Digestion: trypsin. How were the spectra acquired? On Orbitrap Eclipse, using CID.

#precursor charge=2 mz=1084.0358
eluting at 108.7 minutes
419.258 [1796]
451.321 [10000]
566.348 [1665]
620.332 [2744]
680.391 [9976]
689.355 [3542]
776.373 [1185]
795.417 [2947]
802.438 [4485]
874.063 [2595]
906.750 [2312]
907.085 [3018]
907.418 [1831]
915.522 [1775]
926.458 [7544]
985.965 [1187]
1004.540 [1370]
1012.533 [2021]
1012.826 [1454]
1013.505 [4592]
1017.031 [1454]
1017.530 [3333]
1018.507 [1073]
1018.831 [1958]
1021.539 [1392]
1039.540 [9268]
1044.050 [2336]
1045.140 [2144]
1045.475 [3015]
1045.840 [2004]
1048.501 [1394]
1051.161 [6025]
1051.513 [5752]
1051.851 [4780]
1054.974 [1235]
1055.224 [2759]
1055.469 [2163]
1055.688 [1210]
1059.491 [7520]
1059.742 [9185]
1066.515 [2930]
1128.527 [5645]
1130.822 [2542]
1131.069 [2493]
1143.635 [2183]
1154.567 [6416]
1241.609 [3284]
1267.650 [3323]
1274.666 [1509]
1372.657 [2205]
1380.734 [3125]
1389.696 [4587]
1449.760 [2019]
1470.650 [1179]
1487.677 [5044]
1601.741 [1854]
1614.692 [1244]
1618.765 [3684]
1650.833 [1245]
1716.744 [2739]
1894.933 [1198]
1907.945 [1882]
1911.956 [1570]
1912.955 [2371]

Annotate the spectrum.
{"451.321": "y1", "566.348": "y2", "680.391": "y3", "795.417": "y4", "926.458": "y5", "1039.540": "y6", "1154.567": "y7", "1267.650": "y8", "1380.734": "y9", "419.258": "b1", "620.332": "b3", "1013.505": "b6", "1128.527": "b7", "1241.609": "b8", "1372.657": "b9", "1487.677": "b10", "1716.744": "b12", "1021.539": "y6-H2O", "1449.760": "y10-H3PO4", "1650.833": "y12-H3PO4", "689.355": "b4-H3PO4", "802.438": "b5-H3PO4", "915.522": "b6-H3PO4", "1143.635": "b8-H3PO4", "1274.666": "b9-H3PO4", "1389.696": "b10-H3PO4", "1470.650": "b10-NH3", "1618.765": "b12-H3PO4"}

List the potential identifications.
(tmtpro)-NSNS(ph)IIDIMDNDK(tmtpro)
Confidence in the match: 99%

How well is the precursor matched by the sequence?
A theoretical m/z of 1084.0335 puts the error at +2.1 ppm.

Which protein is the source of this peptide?
Tyrosine kinase-like protein, putative (PF3D7_0623800, C6KT74), residues 919 to 931.

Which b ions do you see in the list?
b1, b3, b6, b7, b8, b9, b10 and b12.

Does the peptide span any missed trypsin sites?
No.